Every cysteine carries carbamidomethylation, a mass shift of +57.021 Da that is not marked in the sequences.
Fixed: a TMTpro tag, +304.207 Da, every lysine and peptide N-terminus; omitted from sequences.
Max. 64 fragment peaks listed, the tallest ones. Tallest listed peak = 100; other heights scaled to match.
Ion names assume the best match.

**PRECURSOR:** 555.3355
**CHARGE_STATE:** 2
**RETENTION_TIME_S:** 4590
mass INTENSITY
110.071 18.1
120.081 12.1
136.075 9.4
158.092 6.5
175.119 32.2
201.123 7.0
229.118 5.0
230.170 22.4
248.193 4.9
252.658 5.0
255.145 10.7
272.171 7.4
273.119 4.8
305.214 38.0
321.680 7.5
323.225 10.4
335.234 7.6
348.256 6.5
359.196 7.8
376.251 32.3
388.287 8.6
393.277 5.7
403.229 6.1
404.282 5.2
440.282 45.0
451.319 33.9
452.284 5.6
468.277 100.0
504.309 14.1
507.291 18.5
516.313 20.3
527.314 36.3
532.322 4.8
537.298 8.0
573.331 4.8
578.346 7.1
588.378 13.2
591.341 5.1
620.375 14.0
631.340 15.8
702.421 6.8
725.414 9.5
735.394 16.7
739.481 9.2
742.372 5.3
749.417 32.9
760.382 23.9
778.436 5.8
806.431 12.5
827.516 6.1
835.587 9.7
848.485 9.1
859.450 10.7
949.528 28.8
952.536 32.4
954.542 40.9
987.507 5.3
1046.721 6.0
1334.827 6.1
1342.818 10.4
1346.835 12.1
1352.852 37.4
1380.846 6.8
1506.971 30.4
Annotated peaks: y1 175.119; y2 272.171; y4 532.322; b3 578.346; b4 725.414; y1-NH3 158.092; y2-NH3 255.145; Imm-F 120.081; whole tag 305.214
Ranked matches:
1. SVSFLPR | 90%
Mods: only the fixed ones
Formula: C45[13C]7H85N11[15N]2O13
Calculated monoisotopic mass: 1108.6565 Da
Share of listed intensity explained: 13%
Cleavages seen: 4 of 6
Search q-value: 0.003
Precursor neutral mass: 1108.656 Da

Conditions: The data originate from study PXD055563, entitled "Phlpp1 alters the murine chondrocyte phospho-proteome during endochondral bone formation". This one is from Mus musculus. Sample details: material: chondrocytes; extract: total protein (unenriched); fraction: 01. Enzymatic digestion was performed using trypsin. MS used: Orbitrap Fusion Lumos.